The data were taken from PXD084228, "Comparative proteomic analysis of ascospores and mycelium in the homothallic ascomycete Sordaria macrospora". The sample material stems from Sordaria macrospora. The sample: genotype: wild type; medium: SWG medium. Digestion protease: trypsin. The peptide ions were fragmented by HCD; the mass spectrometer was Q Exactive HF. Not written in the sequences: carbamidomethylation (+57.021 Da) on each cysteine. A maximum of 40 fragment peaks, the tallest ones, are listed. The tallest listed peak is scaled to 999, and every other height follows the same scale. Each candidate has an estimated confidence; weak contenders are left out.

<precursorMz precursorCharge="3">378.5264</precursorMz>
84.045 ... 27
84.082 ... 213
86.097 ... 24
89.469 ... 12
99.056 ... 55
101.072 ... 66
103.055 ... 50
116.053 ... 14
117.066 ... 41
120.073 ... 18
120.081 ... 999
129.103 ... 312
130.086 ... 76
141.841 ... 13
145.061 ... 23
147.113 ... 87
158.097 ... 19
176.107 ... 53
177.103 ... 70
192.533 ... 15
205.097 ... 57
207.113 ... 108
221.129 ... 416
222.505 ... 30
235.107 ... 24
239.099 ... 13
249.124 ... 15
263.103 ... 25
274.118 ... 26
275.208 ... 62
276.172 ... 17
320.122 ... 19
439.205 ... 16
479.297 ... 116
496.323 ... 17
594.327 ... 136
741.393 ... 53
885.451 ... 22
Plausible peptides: {"TFGSFDGFKK": "99%"}
Mass error: +1.8 ppm
Intensity explained: 86%
Backbone bonds with an ion: 6 of 9
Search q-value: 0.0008
Taxon: Sordaria macrospora
Measured neutral mass: 1132.557 Da
Order taken from the database: T1-F2, G3-S4, G7-F8
Interpreted peaks:
| m/z | ion |
|---|---|
| 120.081 | imm F |
| 221.129 | a2 |
| 129.103 | y1-18 |
| 84.082 | imm K-17 |
| 594.327 | y5 |
| 479.297 | y4 |
| 207.113 | internal SF-28 |
| 147.113 | y1 |
| 130.086 | y1-17 |
| 177.103 | internal FG-28 |
| 275.208 | y2 |
| 205.097 | internal FG |
| 741.393 | y6 |
| 117.066 | internal GS-28 |
| 263.103 | internal FD |
| 235.107 | internal SF |
| 145.061 | internal GS |
| 885.451 | y8 |
| 320.122 | internal FDG |
| 276.172 | internal FK |
| 249.124 | b2 |